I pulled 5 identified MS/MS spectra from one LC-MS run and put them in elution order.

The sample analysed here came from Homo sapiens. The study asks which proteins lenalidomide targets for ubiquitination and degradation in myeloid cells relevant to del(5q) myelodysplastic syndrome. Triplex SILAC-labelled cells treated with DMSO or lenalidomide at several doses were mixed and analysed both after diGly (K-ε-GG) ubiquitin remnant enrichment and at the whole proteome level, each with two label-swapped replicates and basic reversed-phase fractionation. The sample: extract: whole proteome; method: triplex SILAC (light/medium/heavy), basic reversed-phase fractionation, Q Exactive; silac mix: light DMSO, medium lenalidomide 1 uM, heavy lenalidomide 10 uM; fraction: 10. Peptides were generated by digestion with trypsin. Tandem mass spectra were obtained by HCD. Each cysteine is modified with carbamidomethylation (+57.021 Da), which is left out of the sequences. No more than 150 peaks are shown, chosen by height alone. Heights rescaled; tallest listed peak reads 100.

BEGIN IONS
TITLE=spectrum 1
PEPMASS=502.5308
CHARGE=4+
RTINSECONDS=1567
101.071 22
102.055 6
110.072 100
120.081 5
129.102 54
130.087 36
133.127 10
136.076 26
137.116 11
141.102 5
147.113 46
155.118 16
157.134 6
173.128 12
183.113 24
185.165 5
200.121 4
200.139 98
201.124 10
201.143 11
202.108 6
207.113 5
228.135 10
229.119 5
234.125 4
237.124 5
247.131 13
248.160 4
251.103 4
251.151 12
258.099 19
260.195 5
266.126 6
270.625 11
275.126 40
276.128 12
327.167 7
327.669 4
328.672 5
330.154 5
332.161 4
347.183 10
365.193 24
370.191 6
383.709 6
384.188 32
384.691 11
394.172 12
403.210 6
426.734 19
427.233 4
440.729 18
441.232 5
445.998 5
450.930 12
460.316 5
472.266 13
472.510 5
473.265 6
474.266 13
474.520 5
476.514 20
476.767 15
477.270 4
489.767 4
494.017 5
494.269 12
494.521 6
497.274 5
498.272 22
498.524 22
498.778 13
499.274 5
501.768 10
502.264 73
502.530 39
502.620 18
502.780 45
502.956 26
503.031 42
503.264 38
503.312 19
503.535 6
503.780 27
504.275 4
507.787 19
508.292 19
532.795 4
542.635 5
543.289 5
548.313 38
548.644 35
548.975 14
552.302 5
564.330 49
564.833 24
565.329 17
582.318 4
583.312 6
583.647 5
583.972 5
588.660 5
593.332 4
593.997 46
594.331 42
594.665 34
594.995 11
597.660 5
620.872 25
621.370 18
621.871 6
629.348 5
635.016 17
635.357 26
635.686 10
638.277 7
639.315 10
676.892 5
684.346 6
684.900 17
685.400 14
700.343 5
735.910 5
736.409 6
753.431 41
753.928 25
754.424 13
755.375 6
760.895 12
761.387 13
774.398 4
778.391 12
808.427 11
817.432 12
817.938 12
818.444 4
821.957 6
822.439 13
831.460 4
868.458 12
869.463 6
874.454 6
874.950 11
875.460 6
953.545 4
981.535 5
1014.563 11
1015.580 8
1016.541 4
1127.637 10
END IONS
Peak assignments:
147.113,y1 +K
260.195,y2 +L
472.266,y8(2+)
1014.563,y9 +A
507.787,y9(2+)
1127.637,y10 +L
564.330,y10(2+)
620.872,y11(2+) +I
684.900,y12(2+) +Q
753.431,y13(2+) +H
821.957,y14(2+) +H
548.313,y14(3+)
593.997,y15(3+) +H
228.135,b2 +NI
365.193,b3 +H
639.315,b5 +HH
384.188,b6(2+) +Q
440.729,b7(2+) +I
497.274,b8(2+) +L
532.795,b9(2+) +A
817.432,b14(2+)
874.454,b15(2+) +N
583.312,b15(3+)
129.102,y1-H2O
130.087,y1-NH3
347.183,b3-H2O
808.427,b14-H2O(2+)
200.139,a2
498.272,precursor-NH3(4+)
502.530,precursor(4+)
247.131,internal HH-CO
251.151,internal IH
266.126,internal HQ
275.126,internal HH
101.071,Q immonium
102.055,E immonium
110.072,H immonium
201.143,a2 M+1
276.128,internal HH M+1
384.691,b6(2+) M+1
441.232,b7(2+) M+1
498.524,precursor-NH3(4+) M+1
498.778,precursor-NH3(4+) M+2
502.780,precursor(4+) M+1
503.031,precursor(4+) M+2
508.292,y9(2+) M+1
548.644,y14(3+) M+1
548.975,y14(3+) M+2
564.833,y10(2+) M+1
583.647,b15(3+) M+1
594.331,y15(3+) M+1
594.665,y15(3+) M+2
594.995,y15(3+) M+3
621.370,y11(2+) M+1
621.871,y11(2+) M+2
685.400,y12(2+) M+1
753.928,y13(2+) M+1
754.424,y13(2+) M+2
817.938,b14(2+) M+1
818.444,b14(2+) M+2
874.950,b15(2+) M+1
Ranking:
1. NIHHHQILAINRGENLK: 99%
Precursor mass error: +0.9 ppm | Source protein: S1 RNA-binding domain-containing protein 1 (SRBD1, Q8N5C6)

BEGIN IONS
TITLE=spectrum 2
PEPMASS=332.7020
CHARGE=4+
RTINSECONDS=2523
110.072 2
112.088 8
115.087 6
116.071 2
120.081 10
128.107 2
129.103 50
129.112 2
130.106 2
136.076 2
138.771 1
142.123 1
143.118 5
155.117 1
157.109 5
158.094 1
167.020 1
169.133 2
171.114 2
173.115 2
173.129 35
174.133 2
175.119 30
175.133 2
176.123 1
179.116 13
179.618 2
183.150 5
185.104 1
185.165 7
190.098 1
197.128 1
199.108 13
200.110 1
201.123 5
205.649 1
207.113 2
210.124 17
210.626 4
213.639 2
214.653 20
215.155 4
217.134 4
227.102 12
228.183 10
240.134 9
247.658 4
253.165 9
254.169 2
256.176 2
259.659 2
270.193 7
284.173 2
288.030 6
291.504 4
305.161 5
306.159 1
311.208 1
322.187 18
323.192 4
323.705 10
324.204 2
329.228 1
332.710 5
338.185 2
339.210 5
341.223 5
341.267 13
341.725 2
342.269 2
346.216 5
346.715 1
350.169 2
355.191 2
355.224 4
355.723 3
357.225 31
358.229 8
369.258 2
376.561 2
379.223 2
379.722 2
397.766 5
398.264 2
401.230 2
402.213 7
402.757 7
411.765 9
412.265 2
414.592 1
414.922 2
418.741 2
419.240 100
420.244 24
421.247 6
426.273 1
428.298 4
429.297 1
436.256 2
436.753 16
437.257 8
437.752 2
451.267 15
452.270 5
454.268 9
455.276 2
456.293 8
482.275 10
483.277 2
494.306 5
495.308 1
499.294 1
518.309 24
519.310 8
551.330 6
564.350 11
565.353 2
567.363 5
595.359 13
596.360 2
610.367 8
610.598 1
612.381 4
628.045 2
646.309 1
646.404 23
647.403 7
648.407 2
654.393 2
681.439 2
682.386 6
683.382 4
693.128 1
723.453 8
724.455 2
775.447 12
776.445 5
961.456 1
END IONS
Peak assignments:
175.119,y1 +R
322.187,y2 +F
419.240,y3 +P
210.124,y3(2+)
518.309,y4 +V
259.659,y4(2+)
646.404,y5 +K
323.705,y5(2+)
775.447,y6 +E
436.753,y7(2+) +P
291.504,y7(3+)
376.561,y9(3+) +RV
201.123,b2 +SL
357.225,b3 +R
179.116,b3(2+)
456.293,b4 +V
682.386,b6 +PE
157.109,y1-H2O
158.094,y1-NH3
305.161,y2-NH3
401.230,y3-H2O
402.213,y3-NH3
379.223,y6-H2O(2+)
339.210,b3-H2O
173.129,a2
329.228,a3
428.298,a4
654.393,a6
169.133,internal VP-CO
197.128,internal VP
199.108,internal PE-CO
227.102,internal PE
228.183,internal RV-CO
256.176,internal RV
270.193,internal LR
369.258,internal LRV
454.268,internal VPEK
482.275,internal RVPE
112.088,R-NH3 immonium
120.081,F immonium
129.112,R immonium
174.133,a2 M+1
176.123,y1 M+1
179.618,b3(2+) M+1
200.110,internal PE-CO M+1
210.626,y3(2+) M+1
323.192,y2 M+1
324.204,y5(2+) M+1
358.229,b3 M+1
379.722,y6-H2O(2+) M+1
420.244,y3 M+1
421.247,y3 M+2
429.297,a4 M+1
437.257,y7(2+) M+1
455.276,internal VPEK M+1
483.277,internal RVPE M+1
519.310,y4 M+1
647.403,y5 M+1
648.407,y5 M+2
776.445,y6 M+1
Ranking:
1. SLRVPEKVPFR: 99%
Precursor mass error: +1.3 ppm | Source protein: Serine/threonine-protein kinase SMG1 (SMG1, Q96Q15)

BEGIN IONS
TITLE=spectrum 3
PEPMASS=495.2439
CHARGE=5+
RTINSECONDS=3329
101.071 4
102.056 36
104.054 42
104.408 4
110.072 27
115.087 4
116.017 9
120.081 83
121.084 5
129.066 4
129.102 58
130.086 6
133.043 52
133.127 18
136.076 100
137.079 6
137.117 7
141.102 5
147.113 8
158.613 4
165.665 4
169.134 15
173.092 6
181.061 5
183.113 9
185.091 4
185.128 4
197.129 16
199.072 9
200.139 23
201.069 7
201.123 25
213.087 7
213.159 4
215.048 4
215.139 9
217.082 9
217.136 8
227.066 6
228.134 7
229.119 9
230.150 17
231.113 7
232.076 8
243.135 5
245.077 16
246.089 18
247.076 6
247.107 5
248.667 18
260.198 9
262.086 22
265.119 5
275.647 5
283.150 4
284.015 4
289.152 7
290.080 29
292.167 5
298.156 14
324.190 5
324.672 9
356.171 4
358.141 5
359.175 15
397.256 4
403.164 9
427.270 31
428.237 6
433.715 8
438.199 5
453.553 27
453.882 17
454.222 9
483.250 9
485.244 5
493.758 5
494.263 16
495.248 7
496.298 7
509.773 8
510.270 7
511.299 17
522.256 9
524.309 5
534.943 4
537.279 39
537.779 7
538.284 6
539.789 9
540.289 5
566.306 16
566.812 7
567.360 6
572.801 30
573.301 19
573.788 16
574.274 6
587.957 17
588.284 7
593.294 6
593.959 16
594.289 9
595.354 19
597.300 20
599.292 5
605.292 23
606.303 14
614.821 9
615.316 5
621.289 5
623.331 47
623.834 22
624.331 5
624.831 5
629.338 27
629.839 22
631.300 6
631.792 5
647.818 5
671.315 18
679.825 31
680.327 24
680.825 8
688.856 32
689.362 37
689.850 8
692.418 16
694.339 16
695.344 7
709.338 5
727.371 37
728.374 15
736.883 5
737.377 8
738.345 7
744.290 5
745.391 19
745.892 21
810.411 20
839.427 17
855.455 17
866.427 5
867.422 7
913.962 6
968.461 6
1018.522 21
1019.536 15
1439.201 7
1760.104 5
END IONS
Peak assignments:
147.113,y1 +K
260.198,y2 +L
397.256,y3 +H
511.299,y4 +N
727.371,y6 +TD
855.455,y7 +K
428.237,y7(2+)
1018.522,y8 +Y
509.773,y8(2+)
566.306,y9(2+) +I
623.331,y10(2+) +N
688.856,y11(2+) +M
745.391,y12(2+) +L
230.150,b2 +TK
522.256,b4 +EY
694.339,b6 +TA
738.345,b18(3+)
129.102,y1-H2O
130.086,y1-NH3
614.821,y10-NH3(2+)
736.883,y12-NH3(2+)
605.292,b5-H2O
494.263,a4
359.175,internal LMN
403.164,internal CEL
102.056,E immonium
104.054,M immonium
110.072,H immonium
133.043,C(cam) immonium
136.076,Y immonium
137.079,Y immonium M+1
510.270,y8(2+) M+1
566.812,y9(2+) M+1
623.834,y10(2+) M+1
624.331,y10(2+) M+2
624.831,y10(2+) M+3
689.362,y11(2+) M+1
695.344,b6 M+1
728.374,y6 M+1
745.892,y12(2+) M+1
Ranking:
1. TKEYTACELMNIYKTDNHLK: 99%
Precursor mass error: +0.3 ppm | Source protein: Phenylalanine--tRNA ligase beta subunit (FARSB, Q9NSD9)

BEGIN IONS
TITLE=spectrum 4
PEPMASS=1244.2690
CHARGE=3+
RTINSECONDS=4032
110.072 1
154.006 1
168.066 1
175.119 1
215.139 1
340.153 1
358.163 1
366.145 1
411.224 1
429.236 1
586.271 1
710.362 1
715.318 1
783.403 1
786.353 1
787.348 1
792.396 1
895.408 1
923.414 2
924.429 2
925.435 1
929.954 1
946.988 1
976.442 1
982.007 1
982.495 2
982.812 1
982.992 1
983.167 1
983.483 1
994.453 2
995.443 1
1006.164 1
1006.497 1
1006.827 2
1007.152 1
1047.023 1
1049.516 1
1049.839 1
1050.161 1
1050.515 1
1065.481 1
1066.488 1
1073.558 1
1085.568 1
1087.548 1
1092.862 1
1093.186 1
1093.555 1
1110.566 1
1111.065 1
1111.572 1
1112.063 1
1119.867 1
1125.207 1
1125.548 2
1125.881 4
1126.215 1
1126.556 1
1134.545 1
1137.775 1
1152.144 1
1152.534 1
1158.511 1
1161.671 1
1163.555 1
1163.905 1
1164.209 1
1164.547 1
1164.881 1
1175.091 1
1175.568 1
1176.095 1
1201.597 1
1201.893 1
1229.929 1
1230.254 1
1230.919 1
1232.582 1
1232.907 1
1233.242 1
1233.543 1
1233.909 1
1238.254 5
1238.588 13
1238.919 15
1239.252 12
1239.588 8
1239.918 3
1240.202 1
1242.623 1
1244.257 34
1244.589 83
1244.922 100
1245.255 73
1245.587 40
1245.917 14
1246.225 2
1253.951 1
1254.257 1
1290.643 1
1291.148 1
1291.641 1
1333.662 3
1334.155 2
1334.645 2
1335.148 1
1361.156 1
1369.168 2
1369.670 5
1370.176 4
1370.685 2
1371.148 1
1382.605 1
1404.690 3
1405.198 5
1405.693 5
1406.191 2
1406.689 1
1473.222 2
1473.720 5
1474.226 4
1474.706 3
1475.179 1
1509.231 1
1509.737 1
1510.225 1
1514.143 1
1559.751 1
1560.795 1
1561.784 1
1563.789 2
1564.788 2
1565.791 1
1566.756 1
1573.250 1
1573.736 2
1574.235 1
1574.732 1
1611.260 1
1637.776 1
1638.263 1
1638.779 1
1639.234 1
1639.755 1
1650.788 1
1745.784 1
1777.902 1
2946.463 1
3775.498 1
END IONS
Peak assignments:
175.119,y1 +R
710.362,y6
982.007,y19(2+)
1110.566,y21(2+) +KE
1175.091,y22(2+) +E
1333.662,y25(2+) +STE
1369.168,y26(2+) +A
1404.690,y27(2+) +A
1473.222,y28(2+) +H
1573.250,y30(2+) +EA
1637.776,y31(2+) +E
1125.207,y32(3+) +V
1163.555,y33(3+) +D
358.163,b3 +ELD
586.271,b5 +VE
715.318,b6 +E
786.353,b7 +A
923.414,b8 +H
994.453,b9 +A
1065.481,b10 +A
1152.534,b11 +S
1382.605,b13 +TE
1559.751,b30(2+)
340.153,b3-H2O
976.442,b9-H2O
215.139,a2
1238.254,precursor-H2O(3+)
110.072,H immonium
1066.488,b10 M+1
1111.065,y21(2+) M+1
1111.572,y21(2+) M+2
1125.548,y32(3+) M+1
1125.881,y32(3+) M+2
1126.215,y32(3+) M+3
1238.588,precursor-H2O(3+) M+1
1238.919,precursor-H2O(3+) M+2
1239.252,precursor-H2O(3+) M+3
1334.155,y25(2+) M+1
1369.670,y26(2+) M+1
1370.176,y26(2+) M+2
1370.685,y26(2+) M+3
1405.198,y27(2+) M+1
1405.693,y27(2+) M+2
1406.191,y27(2+) M+3
1473.720,y28(2+) M+1
1474.226,y28(2+) M+2
Ranking:
1. ELDVEEAHAASTEEKEAGVGNGTCAPVRLPFSGFR: 90%
Precursor mass error: +4.3 ppm | Source protein: m7GpppX diphosphatase (DCPS, Q96C86)

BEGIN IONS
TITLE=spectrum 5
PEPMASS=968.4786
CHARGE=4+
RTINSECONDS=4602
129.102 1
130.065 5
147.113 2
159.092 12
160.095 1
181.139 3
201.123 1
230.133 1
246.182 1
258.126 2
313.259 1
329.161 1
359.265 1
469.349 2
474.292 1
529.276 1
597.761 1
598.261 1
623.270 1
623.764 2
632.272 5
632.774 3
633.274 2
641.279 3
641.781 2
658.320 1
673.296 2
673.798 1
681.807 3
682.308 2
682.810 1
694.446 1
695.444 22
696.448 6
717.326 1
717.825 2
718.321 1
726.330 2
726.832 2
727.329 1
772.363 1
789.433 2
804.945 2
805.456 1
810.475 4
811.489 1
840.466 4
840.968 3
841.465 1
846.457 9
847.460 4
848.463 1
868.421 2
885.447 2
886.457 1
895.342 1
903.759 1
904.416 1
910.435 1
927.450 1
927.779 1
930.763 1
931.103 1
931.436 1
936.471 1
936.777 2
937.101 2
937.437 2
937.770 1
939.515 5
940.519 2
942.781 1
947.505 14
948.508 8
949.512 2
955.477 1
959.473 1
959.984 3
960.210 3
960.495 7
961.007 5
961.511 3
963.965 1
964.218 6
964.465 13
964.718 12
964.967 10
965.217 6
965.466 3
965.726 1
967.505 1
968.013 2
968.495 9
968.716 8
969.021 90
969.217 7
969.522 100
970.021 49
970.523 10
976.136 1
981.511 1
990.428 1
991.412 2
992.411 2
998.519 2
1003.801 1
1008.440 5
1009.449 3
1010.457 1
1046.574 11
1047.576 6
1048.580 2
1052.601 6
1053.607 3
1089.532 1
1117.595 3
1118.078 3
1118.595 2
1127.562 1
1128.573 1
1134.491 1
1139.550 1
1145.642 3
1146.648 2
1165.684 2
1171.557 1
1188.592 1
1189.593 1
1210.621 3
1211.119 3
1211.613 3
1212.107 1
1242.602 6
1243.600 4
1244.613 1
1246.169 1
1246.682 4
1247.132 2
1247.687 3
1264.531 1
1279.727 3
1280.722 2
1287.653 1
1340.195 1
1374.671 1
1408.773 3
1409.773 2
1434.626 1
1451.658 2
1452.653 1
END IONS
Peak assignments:
147.113,y1 +K
246.182,y2 +V
359.265,y3 +L
474.292,y4 +D
789.433,y7 +SLD
846.457,y8 +G
947.505,y9 +T
1046.574,y10 +V
1145.642,y11 +V
1246.682,y12 +T
981.511,y18(2+)
1210.621,y22(2+)
1008.440,b9
597.761,b10(2+) +W
641.279,b11(2+) +S
1451.658,b13 +VA
726.330,b13(2+)
1171.557,b32(3+)
129.102,y1-H2O
990.428,b9-H2O
991.412,b9-NH3
1264.531,b11-NH3
632.272,b11-H2O(2+)
681.807,b12-H2O(2+)
1434.626,b13-NH3
717.326,b13-H2O(2+)
717.825,b13-NH3(2+)
963.965,precursor-H2O(4+)
964.218,precursor-NH3(4+)
201.123,internal TV
258.126,internal AW
159.092,W immonium
160.095,W immonium M+1
598.261,b10(2+) M+1
632.774,b11-H2O(2+) M+1
633.274,b11-H2O(2+) M+2
641.781,b11(2+) M+1
682.308,b12-H2O(2+) M+1
682.810,b12-H2O(2+) M+2
718.321,b13-NH3(2+) M+1
726.832,b13(2+) M+1
727.329,b13(2+) M+2
847.460,y8 M+1
848.463,y8 M+2
948.508,y9 M+1
949.512,y9 M+2
964.465,precursor-NH3(4+) M+1
964.718,precursor-NH3(4+) M+2
964.967,precursor-NH3(4+) M+3
992.411,b9-NH3 M+1
1009.449,b9 M+1
1010.457,b9 M+2
1047.576,y10 M+1
1048.580,y10 M+2
1146.648,y11 M+1
1211.119,y22(2+) M+1
1211.613,y22(2+) M+2
1212.107,y22(2+) M+3
1247.687,y12 M+1
1452.653,b13 M+1
Ranking:
1. QEQAHDDAIWSVAWGTNKKENSETVVTGSLDDLVK: 99%
Precursor mass error: +3.7 ppm | Source protein: Superkiller complex protein 8 (SKIC8, Q9GZS3)